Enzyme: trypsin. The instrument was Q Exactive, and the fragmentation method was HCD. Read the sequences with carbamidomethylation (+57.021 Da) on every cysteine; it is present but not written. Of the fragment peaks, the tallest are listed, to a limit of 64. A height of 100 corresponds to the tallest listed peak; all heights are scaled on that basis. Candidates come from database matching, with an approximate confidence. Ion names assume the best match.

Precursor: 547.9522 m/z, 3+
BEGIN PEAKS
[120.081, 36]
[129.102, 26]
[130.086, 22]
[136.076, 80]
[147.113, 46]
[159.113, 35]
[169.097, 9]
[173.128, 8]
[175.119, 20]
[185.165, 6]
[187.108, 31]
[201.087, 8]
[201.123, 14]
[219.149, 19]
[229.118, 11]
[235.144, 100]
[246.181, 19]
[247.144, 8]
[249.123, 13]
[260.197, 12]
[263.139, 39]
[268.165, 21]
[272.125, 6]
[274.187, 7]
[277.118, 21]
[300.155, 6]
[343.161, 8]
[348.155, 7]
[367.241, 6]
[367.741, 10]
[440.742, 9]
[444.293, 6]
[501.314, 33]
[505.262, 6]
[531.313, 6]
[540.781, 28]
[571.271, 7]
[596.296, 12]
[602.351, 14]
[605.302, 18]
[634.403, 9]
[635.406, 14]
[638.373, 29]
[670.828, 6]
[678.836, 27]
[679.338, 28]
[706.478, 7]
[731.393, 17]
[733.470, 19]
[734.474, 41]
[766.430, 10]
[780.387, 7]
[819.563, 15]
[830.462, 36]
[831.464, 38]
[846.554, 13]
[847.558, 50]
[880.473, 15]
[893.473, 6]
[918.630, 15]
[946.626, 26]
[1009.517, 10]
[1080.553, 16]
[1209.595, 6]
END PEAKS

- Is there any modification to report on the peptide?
  No, nothing to report.

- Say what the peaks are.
  175.119 is y1 +R; 274.187 is y2 +V; 444.293 is y4 +GL; 501.314 is y5 +G; 638.373 is y6 +H; 766.430 is y7 +Q; 880.473 is y8 +N; 440.742 is y8^2; 1009.517 is y9 +E; 505.262 is y9^2; 1080.553 is y10 +A; 540.781 is y10^2; 1209.595 is y11 +E; 605.302 is y11^2; 678.836 is y12^2 +F; 187.108 is b2 +VS; 571.271 is b10^2; 596.296 is y11-H2O^2; 169.097 is b2-H2O; 268.165 is b3-H2O; 159.113 is a2; 348.155 is internal FEA; 120.081 is F immonium; 679.338 is y12^2 13C

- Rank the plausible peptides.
  - VSVFEAENQHGGLVR [firm, 99%]
Probable second peptide in the scan: YVVEAAAEIK, 2+, precursor 546.80. Ions: 147.113 is y1; 260.197 is y2; 263.139 is b2; 531.313 is y5; 602.351 is y6; 731.393 is y7; 830.462 is y8